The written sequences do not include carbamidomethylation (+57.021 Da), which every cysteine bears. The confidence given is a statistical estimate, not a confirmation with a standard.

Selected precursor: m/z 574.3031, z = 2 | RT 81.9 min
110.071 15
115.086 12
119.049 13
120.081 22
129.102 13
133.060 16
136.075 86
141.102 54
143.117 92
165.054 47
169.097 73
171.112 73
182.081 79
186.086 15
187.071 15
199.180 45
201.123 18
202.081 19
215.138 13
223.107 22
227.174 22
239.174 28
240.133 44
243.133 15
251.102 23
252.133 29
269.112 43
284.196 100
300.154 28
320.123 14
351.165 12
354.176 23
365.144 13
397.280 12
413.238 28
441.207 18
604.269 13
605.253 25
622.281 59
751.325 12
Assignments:
  284.196 b3
  143.117 a2
  136.075 imm(Y)
  182.081 y1
  171.112 b2
  169.097 int(PA)
  622.281 y6
  141.102 int(PA-28)
  199.180 int(LL-28)
  240.133 int(PAA)
  269.112 y2
  605.253 y6-17
  354.176 int(PAAN)
  251.102 y2-18
  227.174 int(LL)
  202.081 int(NS)
  441.207 int(PAANS)
  243.133 int(IE)
  186.086 int(AN)
  604.269 y6-18
  215.138 int(IE-28)
  365.144 y3-18
  751.325 y7
  397.280 b4
Interpretation: GLLIEPAANSY - 0.99
Formula: C52H82N12O17
Calculated monoisotopic mass: 1146.5921 Da
Bonds covered: 6 of 10
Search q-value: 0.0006

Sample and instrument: Digestion enzyme: trypsin. Acquired on Q Exactive with HCD.